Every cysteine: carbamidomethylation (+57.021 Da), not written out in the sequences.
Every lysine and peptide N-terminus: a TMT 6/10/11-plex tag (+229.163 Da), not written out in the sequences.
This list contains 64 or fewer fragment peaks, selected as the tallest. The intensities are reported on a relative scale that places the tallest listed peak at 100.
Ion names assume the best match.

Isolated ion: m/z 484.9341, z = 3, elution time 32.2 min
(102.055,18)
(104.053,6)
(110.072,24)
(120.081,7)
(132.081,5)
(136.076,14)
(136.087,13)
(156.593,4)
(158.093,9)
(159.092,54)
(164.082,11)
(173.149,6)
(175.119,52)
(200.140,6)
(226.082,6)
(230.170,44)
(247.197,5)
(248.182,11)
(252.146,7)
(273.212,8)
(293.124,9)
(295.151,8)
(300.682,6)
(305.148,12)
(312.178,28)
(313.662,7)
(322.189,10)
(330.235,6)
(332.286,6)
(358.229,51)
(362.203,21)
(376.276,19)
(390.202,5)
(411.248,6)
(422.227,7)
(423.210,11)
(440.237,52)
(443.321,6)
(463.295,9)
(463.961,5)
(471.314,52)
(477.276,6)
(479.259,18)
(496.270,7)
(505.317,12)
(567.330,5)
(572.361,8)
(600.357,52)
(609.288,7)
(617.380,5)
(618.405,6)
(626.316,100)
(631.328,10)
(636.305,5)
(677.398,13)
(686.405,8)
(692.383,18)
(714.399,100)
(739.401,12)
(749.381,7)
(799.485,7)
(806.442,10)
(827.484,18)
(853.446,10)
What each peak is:
  102.055 imm(E)
  110.072 imm(H)
  156.593 y2++
  158.093 y1-NH3
  159.092 imm(W)
  175.119 y1
  230.170 cleaved tag
  295.151 y2-NH3
  305.148 y4-NH3++
  312.178 y2
  313.662 y4++
  330.235 a1
  358.229 b1
  422.227 y3-H2O
  423.210 y3-NH3
  440.237 y3
  443.321 a2
  471.314 b2
  479.259 parent-NH3+++
  572.361 a3
  600.357 b3
  609.288 y4-NH3
  626.316 y4
  631.328 b8-NH3++
  686.405 a4
  714.399 b4
  739.401 y5
  799.485 a5
  827.484 b5
  853.446 y6
Proposed sequence: QLENIWQHR, 99%
Modifications: only the fixed ones; Molecular formula: C62[13C]4H102N19[15N]O17; Intensity explained: 73%; Backbone bonds with an ion: 8 of 8; Observed mass: 1451.780 Da; Order taken from the database: none

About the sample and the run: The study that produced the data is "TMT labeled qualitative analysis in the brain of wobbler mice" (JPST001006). The sample material stems from Mus musculus. Sample details: material: brain; tmt mix: wobbler and wild type; fraction: 12. Proteolysis was carried out with trypsin. For these measurements the instrument was Q Exactive.